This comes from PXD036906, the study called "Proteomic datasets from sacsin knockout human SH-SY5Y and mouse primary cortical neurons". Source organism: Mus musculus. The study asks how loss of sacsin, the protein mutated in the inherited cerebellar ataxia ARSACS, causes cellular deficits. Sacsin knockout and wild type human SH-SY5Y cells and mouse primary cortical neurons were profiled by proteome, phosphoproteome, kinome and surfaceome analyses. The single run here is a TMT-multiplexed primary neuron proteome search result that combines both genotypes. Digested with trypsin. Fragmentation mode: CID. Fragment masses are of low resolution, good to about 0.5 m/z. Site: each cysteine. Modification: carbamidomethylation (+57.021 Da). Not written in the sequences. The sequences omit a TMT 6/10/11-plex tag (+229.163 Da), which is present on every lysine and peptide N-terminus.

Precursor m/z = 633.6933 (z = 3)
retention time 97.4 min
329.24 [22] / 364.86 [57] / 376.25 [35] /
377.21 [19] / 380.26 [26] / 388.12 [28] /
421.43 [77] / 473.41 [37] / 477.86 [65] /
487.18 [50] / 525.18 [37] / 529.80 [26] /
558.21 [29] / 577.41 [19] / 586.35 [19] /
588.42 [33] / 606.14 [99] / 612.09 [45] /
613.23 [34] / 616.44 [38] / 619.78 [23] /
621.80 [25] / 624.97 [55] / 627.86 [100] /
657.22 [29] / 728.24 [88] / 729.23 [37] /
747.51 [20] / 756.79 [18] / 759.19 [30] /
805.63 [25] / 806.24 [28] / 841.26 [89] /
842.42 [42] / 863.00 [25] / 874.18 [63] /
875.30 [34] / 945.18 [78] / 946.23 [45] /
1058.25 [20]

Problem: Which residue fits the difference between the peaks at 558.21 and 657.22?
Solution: It works out to 99.01, which fits valine (V) (residue mass 99.07).

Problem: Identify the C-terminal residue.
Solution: Arginine [R].

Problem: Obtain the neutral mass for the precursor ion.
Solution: 1898.058 Da, found by subtracting 1.00728 from the m/z and multiplying the difference by 3.

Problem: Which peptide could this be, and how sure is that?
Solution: TNLVALLADFSHVNR
How sure: very high

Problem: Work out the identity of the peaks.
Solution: 329.24 b4^2; 380.26 y6^2; 388.12 y3; 473.41 y8^2; 477.86 b7^2; 525.18 y4; 529.80 y9^2; 558.21 b3; 586.35 y10^2; 612.09 y5; 621.80 y11^2; 627.86 prec-H2O^3; 657.22 b4; 728.24 b5; 729.23 b5 13C; 747.51 b12-H2O^2; 756.79 b12^2; 759.19 y6; 806.24 b13^2; 841.26 b6; 842.42 b6 13C; 863.00 b14^2; 874.18 y7; 875.30 y7 13C; 945.18 y8; 946.23 y8 13C; 1058.25 y9